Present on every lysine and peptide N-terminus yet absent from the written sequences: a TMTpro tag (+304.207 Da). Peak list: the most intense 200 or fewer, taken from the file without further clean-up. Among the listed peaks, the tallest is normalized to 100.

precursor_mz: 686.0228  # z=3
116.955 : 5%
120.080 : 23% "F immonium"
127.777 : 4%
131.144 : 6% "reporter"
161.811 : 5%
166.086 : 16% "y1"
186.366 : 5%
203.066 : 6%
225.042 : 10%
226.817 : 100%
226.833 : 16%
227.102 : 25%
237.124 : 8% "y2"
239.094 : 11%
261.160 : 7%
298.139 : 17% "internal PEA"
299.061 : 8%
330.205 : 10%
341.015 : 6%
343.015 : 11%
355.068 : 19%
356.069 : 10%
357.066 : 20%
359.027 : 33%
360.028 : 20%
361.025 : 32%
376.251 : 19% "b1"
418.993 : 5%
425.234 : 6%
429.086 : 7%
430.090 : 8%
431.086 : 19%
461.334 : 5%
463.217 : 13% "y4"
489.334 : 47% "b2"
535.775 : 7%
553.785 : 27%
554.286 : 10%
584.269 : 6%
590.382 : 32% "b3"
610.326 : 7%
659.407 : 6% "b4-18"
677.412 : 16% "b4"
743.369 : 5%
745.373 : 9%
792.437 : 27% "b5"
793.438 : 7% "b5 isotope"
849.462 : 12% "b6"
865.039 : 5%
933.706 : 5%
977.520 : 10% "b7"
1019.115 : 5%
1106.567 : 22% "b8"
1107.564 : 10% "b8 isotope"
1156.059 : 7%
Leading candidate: AITSDGQEIFLNPEAF, 99%
Theoretical neutral mass: 2055.0485 Da | Error: -1.0 ppm | Matched intensity: 36% | Cleavages seen: 11 of 15

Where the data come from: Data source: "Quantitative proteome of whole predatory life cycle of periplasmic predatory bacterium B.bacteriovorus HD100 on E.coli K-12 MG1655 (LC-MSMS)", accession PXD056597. The sample comes from Bdellovibrio bacteriovorus HD100. Conditions of this sample: strain: HD100 and K-12 MG1655; material: cell pellet; genotype: wild type; medium: Ca/HEPES buffer. The proteins underwent trypsin digestion. Acquired on Orbitrap Fusion Lumos.